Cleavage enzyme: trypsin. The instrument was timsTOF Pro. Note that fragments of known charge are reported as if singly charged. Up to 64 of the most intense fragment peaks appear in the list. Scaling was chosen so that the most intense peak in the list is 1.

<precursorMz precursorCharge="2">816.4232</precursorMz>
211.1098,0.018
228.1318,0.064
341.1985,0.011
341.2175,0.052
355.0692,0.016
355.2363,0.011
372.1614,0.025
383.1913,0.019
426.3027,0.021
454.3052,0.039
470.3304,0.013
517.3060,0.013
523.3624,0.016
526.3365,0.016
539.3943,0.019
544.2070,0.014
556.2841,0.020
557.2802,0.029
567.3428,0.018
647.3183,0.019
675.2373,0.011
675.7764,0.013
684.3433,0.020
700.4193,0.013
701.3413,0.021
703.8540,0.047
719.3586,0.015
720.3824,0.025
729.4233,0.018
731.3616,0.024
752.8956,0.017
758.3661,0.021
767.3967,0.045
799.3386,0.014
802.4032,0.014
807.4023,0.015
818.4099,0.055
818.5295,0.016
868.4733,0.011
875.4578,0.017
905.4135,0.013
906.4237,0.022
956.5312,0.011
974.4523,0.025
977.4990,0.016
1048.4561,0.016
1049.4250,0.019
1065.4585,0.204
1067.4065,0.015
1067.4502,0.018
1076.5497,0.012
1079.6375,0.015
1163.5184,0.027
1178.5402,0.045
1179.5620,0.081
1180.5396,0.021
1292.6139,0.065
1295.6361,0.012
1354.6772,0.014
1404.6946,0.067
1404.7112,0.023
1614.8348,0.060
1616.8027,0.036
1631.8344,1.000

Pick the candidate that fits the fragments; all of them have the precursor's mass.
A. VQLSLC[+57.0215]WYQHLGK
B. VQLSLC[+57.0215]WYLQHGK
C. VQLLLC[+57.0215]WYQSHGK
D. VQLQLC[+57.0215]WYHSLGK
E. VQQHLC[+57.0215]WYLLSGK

C, that is, VQLLLC[+57.0215]WYQSHGK. The b and y ions that match come to 3 for A, 4 for B, 11 for C, 3 for D and 2 for E.

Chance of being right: 0.99
Peak annotations:
211.1098 b2-NH3+
228.1318 b2+
341.1985 y3+
341.2175 b3+
355.2363 internal QLL
454.3052 b4+
556.2841 y5+
701.3413 y6-H2O+
719.3586 y6+
758.3661 y12-NH3++
807.4023 prec-H2O++
905.4135 y7+
1065.4585 y8+
1076.5497 b8+
1178.5402 y9+
1404.7112 y11+
1631.8344 prec+